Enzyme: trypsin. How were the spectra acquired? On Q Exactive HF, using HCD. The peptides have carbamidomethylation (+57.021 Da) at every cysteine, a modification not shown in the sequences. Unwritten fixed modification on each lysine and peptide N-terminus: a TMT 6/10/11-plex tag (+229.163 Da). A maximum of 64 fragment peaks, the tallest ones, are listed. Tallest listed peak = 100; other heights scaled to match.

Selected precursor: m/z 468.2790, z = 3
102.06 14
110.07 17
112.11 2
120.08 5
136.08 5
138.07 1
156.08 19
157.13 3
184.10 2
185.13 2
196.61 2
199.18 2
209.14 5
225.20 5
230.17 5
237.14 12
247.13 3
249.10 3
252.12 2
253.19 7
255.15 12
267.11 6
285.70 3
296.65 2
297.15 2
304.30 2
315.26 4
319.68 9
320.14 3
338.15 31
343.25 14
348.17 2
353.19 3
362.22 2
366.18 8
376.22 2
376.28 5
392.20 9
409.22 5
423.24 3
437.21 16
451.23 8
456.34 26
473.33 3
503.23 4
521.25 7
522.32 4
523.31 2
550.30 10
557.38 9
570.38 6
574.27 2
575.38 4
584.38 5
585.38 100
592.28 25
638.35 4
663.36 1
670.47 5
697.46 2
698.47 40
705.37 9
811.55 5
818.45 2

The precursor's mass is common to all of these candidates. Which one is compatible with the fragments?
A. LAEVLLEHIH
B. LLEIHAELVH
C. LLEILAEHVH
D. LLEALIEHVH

C - LLEILAEHVH. b and y ions with a match: 2 for A, 9 for B, 15 for C and 9 for D.

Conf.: confident, 99%
Fragment matches:
585.38  b(3)
698.47  b(4)
338.15  int(AEH)
456.34  b(2)
592.28  y(5)
156.08  y(1)
110.07  H immonium
437.21  int(AEHV)
343.25  b(1)
102.06  E immonium
237.14  y(2)-18
255.15  y(2)
705.37  y(6)
392.20  y(3)
557.38  a(3)
366.18  int(EHV)
451.23  int(LAEH)
521.25  y(4)
267.11  int(EH)
670.47  a(4)
230.17  intact tag
811.55  b(5)
503.23  y(4)-18
315.26  a(1)
320.14  int(AEH-18)
249.10  int(EH-18)
157.13  int(LA-28)
353.19  y(6)(2+)
574.27  y(5)-18
296.65  y(5)(2+)
185.13  int(LA)
252.12  y(4)-18(2+)
348.17  int(EHV-18)
196.61  y(3)(2+)
818.45  y(7)
138.07  y(1)-18